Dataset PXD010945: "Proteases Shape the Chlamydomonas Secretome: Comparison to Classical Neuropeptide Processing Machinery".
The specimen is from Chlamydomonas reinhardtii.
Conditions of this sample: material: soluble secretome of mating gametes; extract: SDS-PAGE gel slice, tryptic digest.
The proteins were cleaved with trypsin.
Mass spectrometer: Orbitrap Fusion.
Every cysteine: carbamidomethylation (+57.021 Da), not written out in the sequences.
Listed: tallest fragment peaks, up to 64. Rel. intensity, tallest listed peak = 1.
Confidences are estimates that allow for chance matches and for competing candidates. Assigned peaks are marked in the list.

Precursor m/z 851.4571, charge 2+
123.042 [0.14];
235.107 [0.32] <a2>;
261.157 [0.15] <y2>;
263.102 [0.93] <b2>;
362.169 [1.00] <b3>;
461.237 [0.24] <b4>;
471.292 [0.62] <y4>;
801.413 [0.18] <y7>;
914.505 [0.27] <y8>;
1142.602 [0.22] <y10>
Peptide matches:
1. DFVVVEVLSQDPLNK, 99%
Modifications: none
Elemental formula: C77H124N18O25
Calculated mass: 1700.8985 Da
Precursor error: +0.7 ppm
Share of listed intensity explained: 97%
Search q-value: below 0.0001
Taxon: Chlamydomonas reinhardtii
Neutral mass: 1700.900 Da
Residues whose order the peaks leave open: D1-F2, E6-V7, S9-D11, P12-L13, N14-K15